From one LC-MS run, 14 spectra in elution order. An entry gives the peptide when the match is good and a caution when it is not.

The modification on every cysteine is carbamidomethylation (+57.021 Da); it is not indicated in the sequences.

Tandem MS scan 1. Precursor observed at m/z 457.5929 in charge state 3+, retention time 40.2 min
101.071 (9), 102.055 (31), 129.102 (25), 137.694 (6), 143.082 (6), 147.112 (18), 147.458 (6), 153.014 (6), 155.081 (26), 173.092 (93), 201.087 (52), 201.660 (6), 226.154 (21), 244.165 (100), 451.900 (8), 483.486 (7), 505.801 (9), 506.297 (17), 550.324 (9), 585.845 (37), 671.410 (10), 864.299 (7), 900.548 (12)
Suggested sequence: AEAAQTKVQSIPK
Est. probability: 99%
Formula: C59H103N17O20; Theoretical neutral mass: 1369.7565 Da; Intensity explained: 86%; Neutral mass: 1369.757 Da; Termini: one end was not made by the enzyme
Peak annotations: 147.11: y1 | 244.17: y2 | 671.41: y6 | 900.55: y8 | 550.32: y10(2+) | 585.85: y11(2+) | 201.09: b2 | 129.10: y1-H2O | 226.15: y2-H2O | 505.80: y9-H2O(2+) | 506.30: y9-NH3(2+) | 173.09: a2 | 143.08: internal AA | 101.07: imm Q | 102.06: imm E

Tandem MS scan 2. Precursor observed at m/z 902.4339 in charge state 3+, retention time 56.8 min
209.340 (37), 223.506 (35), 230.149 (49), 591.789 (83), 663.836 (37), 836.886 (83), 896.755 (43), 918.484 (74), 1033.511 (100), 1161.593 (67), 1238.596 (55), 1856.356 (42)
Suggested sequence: TKKEENVSHETSSSGAN(+0.98)GENLSSALK
Est. probability: 60%
Neutral mass: 2704.280 Da
Peak annotations: 918.48: y9 | 1033.51: y10 | 230.15: b2 | 591.79: b10(2+) | 836.89: b16(2+) | 896.76: p-NH3(3+)

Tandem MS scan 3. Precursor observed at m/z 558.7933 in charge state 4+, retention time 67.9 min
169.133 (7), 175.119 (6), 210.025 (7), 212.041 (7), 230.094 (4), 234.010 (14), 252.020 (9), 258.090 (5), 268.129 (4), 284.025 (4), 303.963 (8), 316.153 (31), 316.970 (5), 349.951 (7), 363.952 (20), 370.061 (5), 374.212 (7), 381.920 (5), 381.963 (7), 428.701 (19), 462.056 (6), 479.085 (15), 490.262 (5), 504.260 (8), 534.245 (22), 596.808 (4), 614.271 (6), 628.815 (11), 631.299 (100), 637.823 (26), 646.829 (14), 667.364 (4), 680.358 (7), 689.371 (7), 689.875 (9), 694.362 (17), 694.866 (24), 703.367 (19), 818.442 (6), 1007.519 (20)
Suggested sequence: GVHRVGYTHPSTLPVPCAQR
Est. probability: 90%
Formula: C97H154N32O27S; Theoretical neutral mass: 2231.1382 Da; Intensity explained: 60%; Neutral mass: 2231.144 Da; Termini: one end was not made by the enzyme
Peak annotations: 175.12: y1 | 374.21: y3 | 534.25: y4 | 631.30: y5 | 316.15: y5(2+) | 1007.52: b9 | 504.26: b9(2+) | 646.83: b12(2+) | 703.37: b13(2+) | 614.27: y5-NH3 | 637.82: b12-H2O(2+) | 694.36: b13-H2O(2+) | 694.87: b13-NH3(2+) | 230.09: internal PC-CO | 258.09: internal PC

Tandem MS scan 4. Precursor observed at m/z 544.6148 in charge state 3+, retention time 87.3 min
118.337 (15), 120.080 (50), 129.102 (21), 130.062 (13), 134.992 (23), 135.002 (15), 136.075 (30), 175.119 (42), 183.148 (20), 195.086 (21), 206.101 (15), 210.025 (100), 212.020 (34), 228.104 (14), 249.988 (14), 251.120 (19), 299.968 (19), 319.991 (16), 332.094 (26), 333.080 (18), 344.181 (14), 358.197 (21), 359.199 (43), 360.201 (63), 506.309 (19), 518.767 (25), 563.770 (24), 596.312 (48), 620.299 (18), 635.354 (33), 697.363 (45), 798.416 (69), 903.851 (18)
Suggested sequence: RLPNN(+0.98)THYELFAR
Est. probability: 80%
Close rivals: RLPN(+0.98)NTHYELFAR 20%
These differ only in where the modification sits.
Neutral mass: 1630.823 Da
Peak annotations for the leading candidate: 175.12: y1 | 506.31: y4 | 635.35: y5 | 798.42: y6 | 518.77: y8(2+) | 596.31: b5 | 697.36: b6 | 563.77: b9(2+) | 620.30: b10(2+) | 120.08: imm F | 136.08: imm Y

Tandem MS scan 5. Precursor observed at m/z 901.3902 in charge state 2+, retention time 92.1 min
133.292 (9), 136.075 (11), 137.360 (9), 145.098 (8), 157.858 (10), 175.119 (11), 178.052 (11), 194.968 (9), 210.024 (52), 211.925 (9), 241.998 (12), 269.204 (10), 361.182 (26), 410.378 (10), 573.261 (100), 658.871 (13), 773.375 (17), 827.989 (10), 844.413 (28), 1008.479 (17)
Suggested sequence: DTADYNNYASIPDGER via the M+1 peak
Est. probability: 90%
Formula: C75H109N21O31; Theoretical neutral mass: 1799.7598 Da; Intensity explained: 50%; Neutral mass: 1800.766 Da (M+1 peak)
Peak annotations: 175.12: y1 | 361.18: y3 | 573.26: y5 | 773.38: y7 | 844.41: y8 | 136.08: imm Y

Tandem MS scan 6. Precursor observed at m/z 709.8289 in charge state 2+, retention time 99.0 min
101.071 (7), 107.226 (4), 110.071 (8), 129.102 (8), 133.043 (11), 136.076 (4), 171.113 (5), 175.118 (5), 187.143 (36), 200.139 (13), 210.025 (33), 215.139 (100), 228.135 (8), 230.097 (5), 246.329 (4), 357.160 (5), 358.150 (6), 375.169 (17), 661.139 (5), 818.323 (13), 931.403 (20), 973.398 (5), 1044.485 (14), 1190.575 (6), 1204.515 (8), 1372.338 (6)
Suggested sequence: GHYMSGGQLLCPV
Est. probability: 90%
Formula: C61H95N17O18S2; Theoretical neutral mass: 1417.6482 Da; Intensity explained: 60%; Neutral mass: 1417.643 Da; Termini: one end was not made by the enzyme
Peak annotations: 215.14: y2 | 375.17: y3 | 358.15: b3 | 818.32: b8 | 931.40: b9 | 1044.49: b10 | 1204.52: b11 | 357.16: y3-H2O | 101.07: imm Q | 110.07: imm H | 133.04: imm C(cam) | 136.08: imm Y

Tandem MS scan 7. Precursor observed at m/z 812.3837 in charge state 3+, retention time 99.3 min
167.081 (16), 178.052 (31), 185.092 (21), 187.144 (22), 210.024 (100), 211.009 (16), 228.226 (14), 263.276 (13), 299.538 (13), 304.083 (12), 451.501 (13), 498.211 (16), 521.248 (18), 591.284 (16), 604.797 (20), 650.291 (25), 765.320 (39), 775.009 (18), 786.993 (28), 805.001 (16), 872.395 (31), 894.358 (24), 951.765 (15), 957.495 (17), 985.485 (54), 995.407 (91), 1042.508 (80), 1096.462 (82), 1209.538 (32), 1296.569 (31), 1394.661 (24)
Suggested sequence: VGNN(+0.98)GRAMALGPSLTTEDEMQSR
Est. probability: 75%
Close rivals: VGN(+0.98)NGRAMALGPSLTTEDEMQSR 20%
These differ only in where the modification sits.
Neutral mass: 2434.129 Da
Peak annotations for the leading candidate: 521.25: y4 | 650.29: y5 | 765.32: y6 | 894.36: y7 | 995.41: y8 | 498.21: y8(2+) | 1096.46: y9 | 1209.54: y10 | 1296.57: y11 | 872.40: b9 | 985.49: b10 | 1042.51: b11 | 604.80: b13-H2O(2+) | 957.50: a10 | 167.08: internal PS-H2O | 185.09: internal PS

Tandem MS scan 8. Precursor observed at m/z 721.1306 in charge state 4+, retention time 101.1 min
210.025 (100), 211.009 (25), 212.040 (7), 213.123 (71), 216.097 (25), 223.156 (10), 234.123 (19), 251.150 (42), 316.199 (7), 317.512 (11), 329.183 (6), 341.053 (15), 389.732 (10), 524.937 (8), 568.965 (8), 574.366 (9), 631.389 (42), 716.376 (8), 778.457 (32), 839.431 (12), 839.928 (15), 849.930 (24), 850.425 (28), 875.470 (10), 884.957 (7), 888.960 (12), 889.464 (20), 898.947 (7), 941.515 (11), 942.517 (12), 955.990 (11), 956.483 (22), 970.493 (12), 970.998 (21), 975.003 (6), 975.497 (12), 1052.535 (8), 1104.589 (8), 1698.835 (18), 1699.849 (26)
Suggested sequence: TNLPQRKPQNQWEGVYYFGGITKR via the M+1 peak
Est. probability: 90%
Formula: C131H198N38O36; Theoretical neutral mass: 2879.4831 Da; Intensity explained: 34%; Neutral mass: 2880.493 Da (M+1 peak)
Peak annotations: 574.37: y5 | 631.39: y6 | 316.20: y6(2+) | 778.46: y7 | 389.73: y7(2+) | 941.52: y8 | 1104.59: y9 | 216.10: b2 | 329.18: b3 | 839.43: b14(2+) | 888.96: b15(2+) | 970.49: b16(2+) | 716.38: p-H2O(4+) | 839.93: b14(2+) M+1 | 889.46: b15(2+) M+1 | 942.52: y8 M+1 | 971.00: b16(2+) M+1

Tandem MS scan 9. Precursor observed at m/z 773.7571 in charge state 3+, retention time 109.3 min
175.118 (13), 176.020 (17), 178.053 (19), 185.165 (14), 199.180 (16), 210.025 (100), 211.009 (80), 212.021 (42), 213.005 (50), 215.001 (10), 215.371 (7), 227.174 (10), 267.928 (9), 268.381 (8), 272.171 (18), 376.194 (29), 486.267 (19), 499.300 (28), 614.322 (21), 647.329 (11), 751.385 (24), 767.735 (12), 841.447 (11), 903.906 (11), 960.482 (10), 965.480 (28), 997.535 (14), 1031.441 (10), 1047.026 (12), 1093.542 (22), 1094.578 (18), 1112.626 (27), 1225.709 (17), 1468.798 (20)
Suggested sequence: LIEERTGLLSIQDVHDNLPR via the M+1 peak
Est. probability: 50%
Close rivals: LIEERTGLISIQDVHDNLPR via the M+1 peak 50%
I/L variants: identical fragment masses.
Neutral mass: 2318.249 Da (M+1 peak)
Peak annotations for the leading candidate: 175.12: y1 | 272.17: y2 | 499.30: y4 | 614.32: y5 | 751.39: y6 | 376.19: y6(2+) | 965.48: y8 | 1093.54: y9 | 647.33: y11(2+) | 227.17: b2 | 1112.63: b10 | 1225.71: b11 | 1468.80: b13 | 1094.58: y19-NH3(2+) | 199.18: a2 | 767.74: p-NH3(3+)

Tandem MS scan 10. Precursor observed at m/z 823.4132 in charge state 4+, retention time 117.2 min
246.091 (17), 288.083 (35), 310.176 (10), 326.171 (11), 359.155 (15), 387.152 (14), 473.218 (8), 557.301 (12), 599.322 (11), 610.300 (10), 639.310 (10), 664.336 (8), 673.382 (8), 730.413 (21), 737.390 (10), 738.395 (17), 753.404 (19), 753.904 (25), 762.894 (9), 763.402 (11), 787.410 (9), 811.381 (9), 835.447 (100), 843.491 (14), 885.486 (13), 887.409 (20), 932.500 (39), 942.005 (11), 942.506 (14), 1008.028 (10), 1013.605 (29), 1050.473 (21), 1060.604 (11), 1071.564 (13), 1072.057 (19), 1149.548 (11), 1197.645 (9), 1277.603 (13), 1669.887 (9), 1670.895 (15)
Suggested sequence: N(+0.98)GDVGTDKVYVGAMNVPVEFHKPHVAAFYK
Est. probability: 95%
Formula: C151H224N38O43S; Theoretical neutral mass: 3289.6230 Da; Intensity explained: 72%; Neutral mass: 3289.624 Da
Peak annotations: 310.18: y2 | 599.32: y5 | 835.45: y7 | 932.50: y8 | 1060.60: y9 | 1197.65: y10 | 737.39: y12(2+) | 1669.89: y14 | 557.30: y14(3+) | 942.01: y16(2+) | 1071.56: y19(2+) | 288.08: b3 | 387.15: b4 | 887.41: b9 | 1050.47: b10 | 1149.55: b11 | 1277.60: b13 | 639.31: b13(2+) | 811.38: b16(2+) | 359.16: a4 | 246.09: internal MN | 326.17: internal PVE | 610.30: internal PVEFH | 738.40: internal PVEFHK | 942.51: y16(2+) M+1 | 1072.06: y19(2+) M+1 | 1670.90: y14 M+1

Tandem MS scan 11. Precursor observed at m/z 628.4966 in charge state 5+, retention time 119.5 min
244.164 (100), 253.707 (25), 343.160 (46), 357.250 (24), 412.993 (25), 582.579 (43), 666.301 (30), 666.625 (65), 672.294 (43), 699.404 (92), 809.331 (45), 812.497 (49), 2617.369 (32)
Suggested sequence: GGDRGFRSDGSTDN(+0.98)GHQVTSMYLNDLLPK
Est. probability: 60%
Neutral mass: 3137.447 Da
Peak annotations: 244.16: y2 | 357.25: y3 | 699.40: y6 | 812.50: y7 | 809.33: b16(2+) | 582.58: b17(3+) | 343.16: internal LND

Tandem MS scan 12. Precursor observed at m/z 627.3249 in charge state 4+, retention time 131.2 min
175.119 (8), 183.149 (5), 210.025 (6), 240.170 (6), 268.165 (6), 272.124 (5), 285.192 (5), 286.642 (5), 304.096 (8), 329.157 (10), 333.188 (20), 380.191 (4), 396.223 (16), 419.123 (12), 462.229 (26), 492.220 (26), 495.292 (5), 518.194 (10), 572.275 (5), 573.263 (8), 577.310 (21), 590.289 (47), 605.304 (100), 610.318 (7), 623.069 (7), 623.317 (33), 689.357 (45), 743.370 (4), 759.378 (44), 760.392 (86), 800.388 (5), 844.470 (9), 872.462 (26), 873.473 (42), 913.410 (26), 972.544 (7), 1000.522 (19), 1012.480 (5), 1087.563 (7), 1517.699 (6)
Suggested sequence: RGDYIPGIKVDGM(+15.99)DVLAVQEGTR via the M+1 peak
Est. probability: 99%
Formula: C107H177N31O36S; Theoretical neutral mass: 2504.2693 Da; Intensity explained: 76%; Neutral mass: 2505.270 Da (M+1 peak)
Peak annotations: 175.12: y1 | 333.19: y3 | 462.23: y4 | 590.29: y5 | 689.36: y6 | 760.39: y7 | 873.47: y8 | 972.54: y9 | 1087.56: y10 | 329.16: b3 | 492.22: b4 | 605.30: b5 | 759.38: b7 | 380.19: b7(2+) | 872.46: b8 | 572.28: y5-H2O | 573.26: y5-NH3 | 286.64: y5-H2O(2+) | 743.37: y7-NH3 | 577.31: a5 | 844.47: a8 | 268.17: internal IPG | 272.12: internal VDG

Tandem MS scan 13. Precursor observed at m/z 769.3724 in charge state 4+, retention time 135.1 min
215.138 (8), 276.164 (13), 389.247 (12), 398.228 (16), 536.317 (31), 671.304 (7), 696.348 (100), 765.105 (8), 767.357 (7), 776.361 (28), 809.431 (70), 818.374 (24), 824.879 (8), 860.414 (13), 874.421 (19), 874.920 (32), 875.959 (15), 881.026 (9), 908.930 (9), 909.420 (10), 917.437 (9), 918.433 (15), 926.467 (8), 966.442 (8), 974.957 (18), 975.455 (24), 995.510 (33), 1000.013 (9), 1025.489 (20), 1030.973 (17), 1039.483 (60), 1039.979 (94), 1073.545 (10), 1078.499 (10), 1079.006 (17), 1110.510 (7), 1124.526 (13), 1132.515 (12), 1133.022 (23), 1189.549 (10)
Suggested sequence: QAREEGFVSFERDPVSNEWLCFITR via the M+2 peak
Est. probability: 95%
Formula: C136H202N38O42S; Theoretical neutral mass: 3071.4560 Da; Intensity explained: 84%; Neutral mass: 3073.460 Da (M+2 peak)
Peak annotations: 276.16: y2 | 389.25: y3 | 536.32: y4 | 696.35: y5 | 809.43: y6 | 995.51: y7 | 1078.50: y17(2+) | 671.30: b6 | 818.37: b7 | 917.44: b8 | 776.36: b13(2+) | 824.88: b14(2+) | 874.42: b15(2+) | 974.96: b17(2+) | 1039.48: b18(2+) | 1132.52: b19(2+) | 767.36: b13-H2O(2+) | 908.93: b16-H2O(2+) | 909.42: b16-NH3(2+) | 966.44: b17-NH3(2+) | 1030.97: b18-NH3(2+) | 215.14: internal IT | 874.92: b15(2+) M+1 | 918.43: b8 M+1 | 975.46: b17(2+) M+1 | 1039.98: b18(2+) M+1 | 1079.01: y17(2+) M+1 | 1133.02: b19(2+) M+1

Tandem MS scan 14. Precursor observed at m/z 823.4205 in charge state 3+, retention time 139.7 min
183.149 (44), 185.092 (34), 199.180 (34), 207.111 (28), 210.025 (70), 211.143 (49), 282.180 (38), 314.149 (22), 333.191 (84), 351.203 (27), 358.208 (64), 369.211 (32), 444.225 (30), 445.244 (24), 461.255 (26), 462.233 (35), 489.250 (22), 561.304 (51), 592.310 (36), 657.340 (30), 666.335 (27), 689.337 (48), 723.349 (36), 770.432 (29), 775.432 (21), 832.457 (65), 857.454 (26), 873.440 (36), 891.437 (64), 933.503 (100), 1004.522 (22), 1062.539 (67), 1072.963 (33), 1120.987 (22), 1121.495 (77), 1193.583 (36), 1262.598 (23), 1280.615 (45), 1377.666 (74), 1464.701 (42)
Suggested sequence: FSPLFMPALSPSMETGTIVEWK
Est. probability: 90%
Formula: C115H174N24O32S2; Theoretical neutral mass: 2467.2167 Da; Intensity explained: 78%; Neutral mass: 2467.240 Da; Termini: one end was not made by the enzyme
Peak annotations: 333.19: y2 | 462.23: y3 | 561.30: y4 | 775.43: y6 | 832.46: y7 | 933.50: y8 | 1062.54: y9 | 1193.58: y10 | 1280.62: y11 | 1377.67: y12 | 689.34: y12(2+) | 1464.70: y13 | 873.44: y16(2+) | 445.24: b4 | 592.31: b5 | 723.35: b6 | 891.44: b8 | 1004.52: b9 | 444.23: y3-H2O | 1262.60: y11-H2O | 314.15: b3-H2O | 207.11: a2 | 183.15: internal PL-CO | 185.09: internal SP | 211.14: internal PL | 282.18: internal PAL | 358.21: internal PLF | 369.21: internal PALS | 489.25: internal PLFM | 657.34: internal PLFMPA

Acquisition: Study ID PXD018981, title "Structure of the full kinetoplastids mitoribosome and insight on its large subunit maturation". The study covers Leishmania tarentolae and Trypanosoma cruzi cruzi. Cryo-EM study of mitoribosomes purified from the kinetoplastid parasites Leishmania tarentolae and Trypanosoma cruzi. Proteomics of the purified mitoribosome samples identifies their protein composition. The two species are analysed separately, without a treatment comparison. The digest was prepared with trypsin. Source instrument: Q Exactive.